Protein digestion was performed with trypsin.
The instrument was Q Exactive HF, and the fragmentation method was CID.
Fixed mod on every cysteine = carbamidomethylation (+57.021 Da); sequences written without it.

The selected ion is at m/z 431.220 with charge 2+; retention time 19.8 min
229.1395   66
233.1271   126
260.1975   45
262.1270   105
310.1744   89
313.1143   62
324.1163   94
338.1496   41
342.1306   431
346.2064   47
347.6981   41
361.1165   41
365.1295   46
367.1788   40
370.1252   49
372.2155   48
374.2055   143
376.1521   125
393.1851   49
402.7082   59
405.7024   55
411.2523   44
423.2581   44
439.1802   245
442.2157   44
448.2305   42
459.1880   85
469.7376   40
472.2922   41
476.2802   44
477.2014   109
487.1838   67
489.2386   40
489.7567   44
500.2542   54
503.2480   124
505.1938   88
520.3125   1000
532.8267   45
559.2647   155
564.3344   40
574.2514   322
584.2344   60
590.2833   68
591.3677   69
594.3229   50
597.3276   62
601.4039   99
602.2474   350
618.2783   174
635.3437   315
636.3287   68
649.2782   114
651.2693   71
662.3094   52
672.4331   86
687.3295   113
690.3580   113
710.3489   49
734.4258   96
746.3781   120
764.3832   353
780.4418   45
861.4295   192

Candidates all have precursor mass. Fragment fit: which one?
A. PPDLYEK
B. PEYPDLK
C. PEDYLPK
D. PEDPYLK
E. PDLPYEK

The answer is D, PEDPYLK.

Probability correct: 98%
Peaks accounted for:
260.1975 → y2
423.2581 → y3
520.3125 → y4
635.3437 → y5
764.3832 → y6
342.1306 → b3
439.1802 → b4
602.2474 → b5
746.3781 → y6-H2O
324.1163 → b3-H2O
584.2344 → b5-H2O
574.2514 → a5
374.2055 → int. PYL
376.1521 → int. DPY
489.2386 → int. DPYL
505.1938 → int. EDPY